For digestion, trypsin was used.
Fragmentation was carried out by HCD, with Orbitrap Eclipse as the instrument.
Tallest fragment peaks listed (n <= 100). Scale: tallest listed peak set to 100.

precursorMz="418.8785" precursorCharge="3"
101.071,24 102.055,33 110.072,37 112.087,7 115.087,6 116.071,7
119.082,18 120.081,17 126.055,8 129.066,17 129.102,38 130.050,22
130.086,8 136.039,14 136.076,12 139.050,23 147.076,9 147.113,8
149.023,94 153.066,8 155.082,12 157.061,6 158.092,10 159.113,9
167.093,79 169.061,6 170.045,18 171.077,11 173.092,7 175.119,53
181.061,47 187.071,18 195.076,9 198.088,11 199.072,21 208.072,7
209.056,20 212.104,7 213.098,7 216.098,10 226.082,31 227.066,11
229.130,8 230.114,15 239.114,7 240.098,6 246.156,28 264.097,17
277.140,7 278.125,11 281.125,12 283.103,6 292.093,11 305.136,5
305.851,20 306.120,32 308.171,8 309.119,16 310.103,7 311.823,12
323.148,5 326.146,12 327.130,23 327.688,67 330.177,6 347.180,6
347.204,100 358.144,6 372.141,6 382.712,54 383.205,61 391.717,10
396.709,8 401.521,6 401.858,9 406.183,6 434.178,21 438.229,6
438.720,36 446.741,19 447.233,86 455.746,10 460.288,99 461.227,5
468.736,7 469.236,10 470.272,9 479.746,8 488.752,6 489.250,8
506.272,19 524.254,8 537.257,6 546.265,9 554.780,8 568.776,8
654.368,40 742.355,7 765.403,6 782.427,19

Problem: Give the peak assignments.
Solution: 175.119 = y1 | 246.156 = y2 | 347.204 = y3 | 460.288 = y4 | 654.368 = y5 | 327.688 = y5(2+) | 782.427 = y6 | 391.717 = y6(2+) | 455.746 = y7(2+) | 506.272 = y8(2+) | 158.092 = y1-NH3 | 229.130 = y2-NH3 | 330.177 = y3-NH3 | 765.403 = y6-NH3 | 382.712 = y6-H2O(2+) | 383.205 = y6-NH3(2+) | 446.741 = y7-H2O(2+) | 447.233 = y7-NH3(2+) | 554.780 = y9-NH3(2+) | 226.082 = b2-H2O | 227.066 = b2-NH3 | 327.130 = b3-H2O | 102.055 = a1 | 216.098 = a2 | 155.082 = internal TA-H2O | 173.092 = internal TA | 212.104 = internal TQ-H2O | 230.114 = internal TQ | 308.171 = internal H(cam)I | 323.148 = internal QH(cam) | 101.071 = immonium Q | 110.072 = immonium H | 112.087 = immonium R-NH3

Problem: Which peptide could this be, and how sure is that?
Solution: ENTQQH(cam)ITAR, probability 0.90

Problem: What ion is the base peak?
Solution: The ion y3 accounts for m/z 347.204: the last 3 residues (TAR), charge 1+.

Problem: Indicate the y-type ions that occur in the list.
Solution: y1, y2, y3, y4, y5, y6, y7 and y8.

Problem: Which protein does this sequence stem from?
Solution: Cathepsin G (CTSG, P08311), residues 83 to 92.